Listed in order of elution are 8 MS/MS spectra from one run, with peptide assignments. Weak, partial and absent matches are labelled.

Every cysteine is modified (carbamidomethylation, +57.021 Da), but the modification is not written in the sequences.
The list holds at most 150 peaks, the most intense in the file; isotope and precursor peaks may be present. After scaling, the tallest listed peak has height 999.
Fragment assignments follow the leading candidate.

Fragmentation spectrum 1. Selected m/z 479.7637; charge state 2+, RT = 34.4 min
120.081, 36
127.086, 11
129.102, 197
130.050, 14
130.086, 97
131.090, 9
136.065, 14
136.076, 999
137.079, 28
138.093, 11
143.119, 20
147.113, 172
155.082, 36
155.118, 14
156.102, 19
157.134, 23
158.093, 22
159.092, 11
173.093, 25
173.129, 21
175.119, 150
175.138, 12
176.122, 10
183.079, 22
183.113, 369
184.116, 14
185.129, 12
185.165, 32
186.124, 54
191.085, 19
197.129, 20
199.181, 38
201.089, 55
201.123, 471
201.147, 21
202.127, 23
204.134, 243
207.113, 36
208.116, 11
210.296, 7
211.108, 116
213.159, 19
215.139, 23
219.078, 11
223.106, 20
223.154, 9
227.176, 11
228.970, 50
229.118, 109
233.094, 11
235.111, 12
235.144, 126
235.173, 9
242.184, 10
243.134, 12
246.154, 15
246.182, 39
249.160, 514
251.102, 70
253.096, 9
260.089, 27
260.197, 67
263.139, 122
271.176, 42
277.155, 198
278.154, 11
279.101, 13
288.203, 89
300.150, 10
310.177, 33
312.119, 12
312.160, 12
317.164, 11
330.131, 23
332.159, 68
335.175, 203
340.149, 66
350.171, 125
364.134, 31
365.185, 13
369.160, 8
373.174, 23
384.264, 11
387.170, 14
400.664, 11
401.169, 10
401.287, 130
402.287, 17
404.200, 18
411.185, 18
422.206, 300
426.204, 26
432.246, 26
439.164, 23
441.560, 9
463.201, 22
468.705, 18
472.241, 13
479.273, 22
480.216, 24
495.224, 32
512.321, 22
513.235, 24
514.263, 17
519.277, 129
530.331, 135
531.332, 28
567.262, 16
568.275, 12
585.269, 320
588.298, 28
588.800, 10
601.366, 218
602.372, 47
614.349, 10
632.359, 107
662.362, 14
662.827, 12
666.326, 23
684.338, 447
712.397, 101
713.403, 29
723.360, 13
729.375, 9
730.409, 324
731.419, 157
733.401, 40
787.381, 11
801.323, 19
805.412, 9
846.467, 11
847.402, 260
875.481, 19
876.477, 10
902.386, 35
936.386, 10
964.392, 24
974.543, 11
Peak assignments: 158.093 y1-NH3, 175.119 y1, 176.122 y1 isotope, 201.123 a2, 202.127 a2 isotope, 211.108 b2-H2O, 229.118 b2, 271.176 y2-NH3, 288.203 y2, 312.119 EAE-H2O internal, 330.131 EAE internal, 340.149 b3-H2O, 384.264 y3-NH3, 401.287 y3, 402.287 y3 isotope, 411.185 b4-H2O, 512.321 y4-H2O, 530.331 y4, 531.332 y4 isotope, 601.366 y5, 602.372 y5 isotope, 712.397 y6-H2O, 713.403 y6-H2O isotope, 730.409 y6, 731.419 y6 isotope
Matches:
1. EVEAEILR (prob. 98%)
Modified residues: none | Mass error: -0.3 ppm | Backbone bonds with an ion: 6 of 7 | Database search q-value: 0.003

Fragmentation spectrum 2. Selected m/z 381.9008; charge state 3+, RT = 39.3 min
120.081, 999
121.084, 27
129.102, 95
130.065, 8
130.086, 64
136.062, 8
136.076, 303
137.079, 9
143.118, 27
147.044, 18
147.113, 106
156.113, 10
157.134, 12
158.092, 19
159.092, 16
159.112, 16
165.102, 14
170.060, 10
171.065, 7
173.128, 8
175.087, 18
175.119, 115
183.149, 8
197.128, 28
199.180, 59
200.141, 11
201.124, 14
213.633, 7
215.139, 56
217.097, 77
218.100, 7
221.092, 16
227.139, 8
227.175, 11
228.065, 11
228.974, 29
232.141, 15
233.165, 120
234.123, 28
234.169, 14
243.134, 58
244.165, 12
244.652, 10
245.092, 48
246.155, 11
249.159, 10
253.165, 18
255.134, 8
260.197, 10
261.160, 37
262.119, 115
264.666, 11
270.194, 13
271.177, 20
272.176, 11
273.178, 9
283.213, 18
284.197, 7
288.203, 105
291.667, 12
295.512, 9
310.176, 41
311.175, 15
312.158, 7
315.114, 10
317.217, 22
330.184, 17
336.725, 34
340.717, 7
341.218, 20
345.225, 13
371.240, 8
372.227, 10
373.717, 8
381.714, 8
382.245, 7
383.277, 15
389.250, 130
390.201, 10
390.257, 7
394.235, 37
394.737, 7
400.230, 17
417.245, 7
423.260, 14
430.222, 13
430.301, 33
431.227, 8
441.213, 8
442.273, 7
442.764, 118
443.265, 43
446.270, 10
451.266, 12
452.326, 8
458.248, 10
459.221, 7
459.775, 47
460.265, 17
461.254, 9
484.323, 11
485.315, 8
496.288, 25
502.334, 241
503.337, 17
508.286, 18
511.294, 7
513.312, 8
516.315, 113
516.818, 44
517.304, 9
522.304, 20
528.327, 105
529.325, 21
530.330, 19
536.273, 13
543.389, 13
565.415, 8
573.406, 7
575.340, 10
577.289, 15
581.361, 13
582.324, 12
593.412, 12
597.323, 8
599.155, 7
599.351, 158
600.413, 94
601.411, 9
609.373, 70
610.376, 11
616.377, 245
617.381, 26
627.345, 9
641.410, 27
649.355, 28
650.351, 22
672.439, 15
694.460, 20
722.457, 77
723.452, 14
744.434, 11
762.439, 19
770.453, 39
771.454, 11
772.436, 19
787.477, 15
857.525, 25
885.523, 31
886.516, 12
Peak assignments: 120.081 immonium F, 121.084 immonium F isotope, 129.102 y1-H2O, 130.086 y1-NH3, 147.113 y1, 233.165 a2, 234.169 a2 isotope, 261.160 b2, 264.666 y4^2, 390.201 FLE internal, 442.273 y7^2, 511.294 y4-NH3, 528.327 y4, 529.325 y4 isotope, 616.377 b5, 617.381 b5 isotope, 641.410 y5, 770.453 y6, 771.454 y6 isotope
Matches:
1. IFLEIPQRK (prob. 35%)

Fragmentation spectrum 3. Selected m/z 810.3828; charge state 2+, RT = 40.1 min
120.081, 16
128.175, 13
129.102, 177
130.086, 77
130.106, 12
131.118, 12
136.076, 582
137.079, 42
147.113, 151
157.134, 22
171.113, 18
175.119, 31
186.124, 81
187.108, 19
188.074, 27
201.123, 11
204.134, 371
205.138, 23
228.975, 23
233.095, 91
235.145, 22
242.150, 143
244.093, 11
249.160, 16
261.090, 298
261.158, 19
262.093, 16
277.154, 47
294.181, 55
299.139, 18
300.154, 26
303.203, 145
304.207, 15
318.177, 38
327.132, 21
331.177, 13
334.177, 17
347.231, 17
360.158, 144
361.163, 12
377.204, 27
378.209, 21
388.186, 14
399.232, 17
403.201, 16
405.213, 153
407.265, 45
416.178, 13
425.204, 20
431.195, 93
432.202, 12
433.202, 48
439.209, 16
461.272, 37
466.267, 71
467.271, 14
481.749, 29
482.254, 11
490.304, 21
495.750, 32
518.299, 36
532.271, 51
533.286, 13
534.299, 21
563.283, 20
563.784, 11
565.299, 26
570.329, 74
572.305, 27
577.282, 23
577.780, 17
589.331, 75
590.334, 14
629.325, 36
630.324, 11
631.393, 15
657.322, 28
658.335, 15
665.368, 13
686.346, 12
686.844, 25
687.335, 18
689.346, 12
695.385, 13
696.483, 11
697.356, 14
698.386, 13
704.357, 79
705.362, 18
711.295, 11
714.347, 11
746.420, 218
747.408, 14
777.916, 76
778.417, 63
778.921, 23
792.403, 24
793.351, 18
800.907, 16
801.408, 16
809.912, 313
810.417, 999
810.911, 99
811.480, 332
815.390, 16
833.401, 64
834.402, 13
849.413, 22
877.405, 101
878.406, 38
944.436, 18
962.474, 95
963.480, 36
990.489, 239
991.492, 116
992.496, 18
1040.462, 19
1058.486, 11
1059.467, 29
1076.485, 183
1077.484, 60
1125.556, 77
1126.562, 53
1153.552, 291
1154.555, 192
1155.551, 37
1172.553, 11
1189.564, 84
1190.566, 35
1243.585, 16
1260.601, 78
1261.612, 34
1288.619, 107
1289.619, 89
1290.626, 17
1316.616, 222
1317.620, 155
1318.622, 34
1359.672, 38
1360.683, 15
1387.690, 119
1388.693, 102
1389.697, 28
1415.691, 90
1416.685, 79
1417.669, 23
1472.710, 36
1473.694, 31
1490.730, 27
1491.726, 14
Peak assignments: -
Matches: no confident match

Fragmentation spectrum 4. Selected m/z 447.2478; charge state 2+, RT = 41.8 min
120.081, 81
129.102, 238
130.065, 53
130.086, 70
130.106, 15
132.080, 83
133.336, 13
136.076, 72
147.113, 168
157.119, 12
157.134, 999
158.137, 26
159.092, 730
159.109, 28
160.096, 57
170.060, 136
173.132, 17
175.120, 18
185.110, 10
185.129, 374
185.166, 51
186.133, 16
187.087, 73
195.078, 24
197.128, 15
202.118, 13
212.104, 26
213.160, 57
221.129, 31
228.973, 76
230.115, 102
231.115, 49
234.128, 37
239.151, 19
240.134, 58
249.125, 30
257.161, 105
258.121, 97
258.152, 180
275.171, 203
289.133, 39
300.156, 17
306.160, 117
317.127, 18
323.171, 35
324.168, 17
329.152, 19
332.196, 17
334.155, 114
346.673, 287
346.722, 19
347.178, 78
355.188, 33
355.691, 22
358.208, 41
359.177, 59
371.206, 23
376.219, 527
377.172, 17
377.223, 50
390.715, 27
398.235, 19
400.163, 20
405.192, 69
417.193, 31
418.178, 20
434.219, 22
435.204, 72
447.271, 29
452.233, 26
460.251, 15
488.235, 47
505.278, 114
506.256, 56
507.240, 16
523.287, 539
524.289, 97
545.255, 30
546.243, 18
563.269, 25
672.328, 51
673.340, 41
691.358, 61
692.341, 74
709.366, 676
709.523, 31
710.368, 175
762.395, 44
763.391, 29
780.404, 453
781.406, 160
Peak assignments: 120.081 immonium F, 129.102 y1-H2O, 130.086 y1-NH3, 130.106 y1-H2O isotope, 147.113 y1, 157.134 a2, 158.137 a2 isotope, 159.092 immonium W, 160.096 immonium W isotope, 185.129 b2, 186.133 b2 isotope, 202.118 TQ-CO internal, 212.104 TQ-H2O internal, 221.129 FT-CO internal, 230.115 TQ internal, 231.115 FT-H2O internal, 249.125 FT internal, 257.161 y2-H2O, 258.121 AW internal, 275.171 y2, 306.160 WF-CO internal, 334.155 WF internal, 346.673 y5-NH3^2, 347.178 y5-NH3^2 isotope, 355.188 y5^2, 355.691 y5^2 isotope, 358.208 y3-H2O, 371.206 b3, 376.219 y3, 377.223 y3 isotope, 405.192 AWF internal, 417.193 WFT-H2O internal, 435.204 WFT internal, 505.278 y4-H2O, 506.256 y4-NH3, 523.287 y4, 524.289 y4 isotope, 691.358 y5-H2O, 692.341 y5-NH3, 709.366 y5, 710.368 y5 isotope, 762.395 y6-H2O, 780.404 y6, 781.406 y6 isotope
Matches:
1. LAWFTQK (prob. 95%)
Modified residues: none | Mass error: +0.4 ppm | Backbone bonds with an ion: 6 of 6 | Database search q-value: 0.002

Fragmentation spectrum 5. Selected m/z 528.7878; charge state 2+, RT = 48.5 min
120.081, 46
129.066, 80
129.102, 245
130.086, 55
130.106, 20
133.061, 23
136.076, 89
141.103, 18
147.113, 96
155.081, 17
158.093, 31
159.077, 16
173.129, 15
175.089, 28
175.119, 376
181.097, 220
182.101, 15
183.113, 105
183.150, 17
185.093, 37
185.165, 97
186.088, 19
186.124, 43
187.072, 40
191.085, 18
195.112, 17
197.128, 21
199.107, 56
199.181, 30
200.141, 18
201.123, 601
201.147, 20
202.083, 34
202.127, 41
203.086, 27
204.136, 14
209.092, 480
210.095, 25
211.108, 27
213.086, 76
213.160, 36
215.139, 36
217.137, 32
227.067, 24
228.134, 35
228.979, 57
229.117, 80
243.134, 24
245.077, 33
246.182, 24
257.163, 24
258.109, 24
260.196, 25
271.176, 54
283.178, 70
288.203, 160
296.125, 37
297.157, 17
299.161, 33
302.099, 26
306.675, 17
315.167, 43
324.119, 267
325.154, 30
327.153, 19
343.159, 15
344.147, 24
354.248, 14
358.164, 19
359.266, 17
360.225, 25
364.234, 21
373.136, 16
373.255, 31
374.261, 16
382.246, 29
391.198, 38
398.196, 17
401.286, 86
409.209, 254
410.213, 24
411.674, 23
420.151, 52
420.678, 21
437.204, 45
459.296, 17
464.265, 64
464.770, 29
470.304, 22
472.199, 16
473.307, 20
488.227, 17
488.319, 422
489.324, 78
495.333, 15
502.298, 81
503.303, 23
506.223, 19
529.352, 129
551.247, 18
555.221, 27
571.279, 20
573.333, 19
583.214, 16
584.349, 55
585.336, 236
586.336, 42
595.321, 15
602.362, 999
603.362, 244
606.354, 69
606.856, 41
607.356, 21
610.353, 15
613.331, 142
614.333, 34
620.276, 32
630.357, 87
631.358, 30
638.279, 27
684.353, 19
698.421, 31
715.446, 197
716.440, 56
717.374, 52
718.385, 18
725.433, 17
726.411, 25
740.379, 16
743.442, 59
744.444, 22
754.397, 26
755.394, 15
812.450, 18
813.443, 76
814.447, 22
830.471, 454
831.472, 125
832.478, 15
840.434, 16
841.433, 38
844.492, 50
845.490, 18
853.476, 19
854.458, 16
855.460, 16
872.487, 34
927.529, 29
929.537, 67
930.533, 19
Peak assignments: 158.093 y1-NH3, 173.129 SL-CO internal, 175.119 y1, 183.113 SL-H2O internal, 185.093 PD-CO internal, 199.107 a2, 200.141 IN-CO internal, 201.123 SL internal, 202.083 NS internal, 202.127 SL internal isotope, 209.092 b2-H2O, 210.095 b2-H2O isotope, 213.086 PD internal, 228.134 IN internal, 229.117 DI internal, 271.176 y2-NH3, 288.203 y2, 297.157 INS-H2O internal, 315.167 INS internal, 324.119 b3-H2O, 343.159 DIN internal, 401.286 y3, 437.204 b4-H2O, 464.265 y8^2, 464.770 y8^2 isotope, 470.304 y4-H2O, 488.319 y4, 489.324 y4 isotope, 551.247 b5-H2O, 584.349 y5-H2O, 585.336 y5-NH3, 586.336 y5-NH3 isotope, 602.362 y5, 603.362 y5 isotope, 638.279 b6-H2O, 698.421 y6-NH3, 715.446 y6, 813.443 y7-NH3, 814.447 y7-NH3 isotope, 830.471 y7, 831.472 y7 isotope, 832.478 y7 2nd isotope, 927.529 y8
Matches:
1. EPDINSLIR (prob. 99%)
Modified residues: none | Mass error: -0.1 ppm | Backbone bonds with an ion: 8 of 8 | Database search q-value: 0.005

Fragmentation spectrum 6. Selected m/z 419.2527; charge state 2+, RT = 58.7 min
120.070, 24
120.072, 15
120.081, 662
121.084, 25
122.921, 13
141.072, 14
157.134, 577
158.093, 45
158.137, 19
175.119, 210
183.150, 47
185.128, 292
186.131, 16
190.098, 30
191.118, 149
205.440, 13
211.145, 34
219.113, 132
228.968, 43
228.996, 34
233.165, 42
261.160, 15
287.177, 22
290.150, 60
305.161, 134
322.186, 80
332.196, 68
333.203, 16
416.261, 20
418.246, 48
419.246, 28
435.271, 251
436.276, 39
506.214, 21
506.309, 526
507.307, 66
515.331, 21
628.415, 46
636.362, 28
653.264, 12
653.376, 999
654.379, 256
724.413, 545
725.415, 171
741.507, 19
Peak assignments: 120.081 immonium F, 121.084 immonium F isotope, 157.134 a2, 158.093 y1-NH3, 158.137 a2 isotope, 175.119 y1, 185.128 b2, 186.131 b2 isotope, 191.118 AF-CO internal, 219.113 AF internal, 233.165 LF-CO internal, 261.160 LF internal, 290.150 AFA internal, 305.161 y2-NH3, 322.186 y2, 332.196 b3, 435.271 y3, 436.276 y3 isotope, 506.309 y4, 653.376 y5, 654.379 y5 isotope, 724.413 y6, 725.415 y6 isotope
Matches:
1. LAFALFR (prob. 95%)
Modified residues: none | Mass error: -0.0 ppm | Backbone bonds with an ion: 6 of 6 | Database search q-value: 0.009

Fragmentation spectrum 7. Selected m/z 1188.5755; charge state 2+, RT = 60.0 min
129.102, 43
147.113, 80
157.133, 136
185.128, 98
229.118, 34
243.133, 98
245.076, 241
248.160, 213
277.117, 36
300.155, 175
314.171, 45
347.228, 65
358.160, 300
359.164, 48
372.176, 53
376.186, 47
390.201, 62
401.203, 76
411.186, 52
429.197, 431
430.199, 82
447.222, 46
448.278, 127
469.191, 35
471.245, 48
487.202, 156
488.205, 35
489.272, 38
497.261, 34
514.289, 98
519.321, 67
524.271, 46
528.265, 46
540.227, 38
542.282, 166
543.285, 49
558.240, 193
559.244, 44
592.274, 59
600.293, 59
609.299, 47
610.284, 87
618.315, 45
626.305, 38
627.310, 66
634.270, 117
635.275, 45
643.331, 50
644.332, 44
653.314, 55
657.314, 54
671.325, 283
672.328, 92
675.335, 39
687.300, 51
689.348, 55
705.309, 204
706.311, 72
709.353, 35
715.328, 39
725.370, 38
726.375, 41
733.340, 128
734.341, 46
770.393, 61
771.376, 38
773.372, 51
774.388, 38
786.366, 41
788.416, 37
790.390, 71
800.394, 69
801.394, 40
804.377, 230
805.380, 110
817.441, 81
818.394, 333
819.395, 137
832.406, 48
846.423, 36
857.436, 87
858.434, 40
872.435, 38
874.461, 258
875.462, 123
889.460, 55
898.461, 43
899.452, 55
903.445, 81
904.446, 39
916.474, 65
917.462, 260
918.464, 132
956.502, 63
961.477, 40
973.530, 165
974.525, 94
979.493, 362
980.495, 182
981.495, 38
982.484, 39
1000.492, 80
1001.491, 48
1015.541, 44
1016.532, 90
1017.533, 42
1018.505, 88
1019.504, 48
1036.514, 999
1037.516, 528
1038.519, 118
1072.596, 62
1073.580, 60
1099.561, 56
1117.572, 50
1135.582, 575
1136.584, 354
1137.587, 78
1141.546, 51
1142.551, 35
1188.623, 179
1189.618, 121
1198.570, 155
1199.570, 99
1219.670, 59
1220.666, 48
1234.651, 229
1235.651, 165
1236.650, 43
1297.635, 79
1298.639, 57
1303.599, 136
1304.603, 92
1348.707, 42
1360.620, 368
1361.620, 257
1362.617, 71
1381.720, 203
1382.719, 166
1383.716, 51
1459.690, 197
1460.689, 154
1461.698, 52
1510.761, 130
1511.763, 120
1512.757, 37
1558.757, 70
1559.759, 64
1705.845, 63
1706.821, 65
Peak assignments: -
Matches: no peptide assigned

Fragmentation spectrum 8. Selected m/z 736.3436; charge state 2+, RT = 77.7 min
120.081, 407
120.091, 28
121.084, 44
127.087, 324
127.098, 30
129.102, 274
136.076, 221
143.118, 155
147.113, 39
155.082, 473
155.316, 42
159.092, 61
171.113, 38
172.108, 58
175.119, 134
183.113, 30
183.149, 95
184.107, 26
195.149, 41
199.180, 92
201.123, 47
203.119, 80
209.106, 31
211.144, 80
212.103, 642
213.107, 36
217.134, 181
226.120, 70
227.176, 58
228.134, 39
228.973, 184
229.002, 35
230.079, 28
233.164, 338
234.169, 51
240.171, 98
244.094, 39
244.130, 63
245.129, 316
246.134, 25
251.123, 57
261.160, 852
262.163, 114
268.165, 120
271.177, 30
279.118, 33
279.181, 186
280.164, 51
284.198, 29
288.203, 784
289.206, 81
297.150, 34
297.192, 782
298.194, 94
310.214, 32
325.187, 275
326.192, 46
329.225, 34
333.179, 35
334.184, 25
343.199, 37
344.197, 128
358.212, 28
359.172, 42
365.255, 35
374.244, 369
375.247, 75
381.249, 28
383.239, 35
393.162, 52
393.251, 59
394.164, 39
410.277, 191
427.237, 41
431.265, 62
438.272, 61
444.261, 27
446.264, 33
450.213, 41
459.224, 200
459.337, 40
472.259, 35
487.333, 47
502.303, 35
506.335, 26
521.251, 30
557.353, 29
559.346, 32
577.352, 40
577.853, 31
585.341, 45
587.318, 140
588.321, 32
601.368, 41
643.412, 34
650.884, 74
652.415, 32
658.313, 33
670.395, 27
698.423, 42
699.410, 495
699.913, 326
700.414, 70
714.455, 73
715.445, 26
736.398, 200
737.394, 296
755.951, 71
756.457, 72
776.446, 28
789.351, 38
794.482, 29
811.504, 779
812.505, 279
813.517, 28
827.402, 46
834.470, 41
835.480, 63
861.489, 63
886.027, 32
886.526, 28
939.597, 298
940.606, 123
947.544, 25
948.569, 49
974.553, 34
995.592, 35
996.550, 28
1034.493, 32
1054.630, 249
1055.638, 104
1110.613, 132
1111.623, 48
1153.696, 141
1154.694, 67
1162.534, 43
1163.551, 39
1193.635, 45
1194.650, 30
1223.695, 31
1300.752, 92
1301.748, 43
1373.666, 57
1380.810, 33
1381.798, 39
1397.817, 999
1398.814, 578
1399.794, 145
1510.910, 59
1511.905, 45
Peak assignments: -
Matches: no reliable match
Several fragments fit a peptide of similar m/z: GPGIIFLIPFVDKPIVVDLR [z=3] - 155.082 b2, 175.119 y1, 212.103 b3, 288.203 y2, 325.187 b4, 438.272 b5, 585.341 b6, 601.368 y5, 698.423 b7, 714.455 y6, 811.504 b8, 939.597 y8, 1054.630 y9, 1153.696 y10, 1154.694 b11, 1397.817 b13

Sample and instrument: Conditions of this sample: organism: Metallosphaera javensis and Candidatus Micrarchaeota ARM-1; material: whole cells; treatment: co-culture with symbiont ARM-1. Protein cleavage by trypsin. Instrument = Orbitrap Exploris 480; fragmentation = HCD.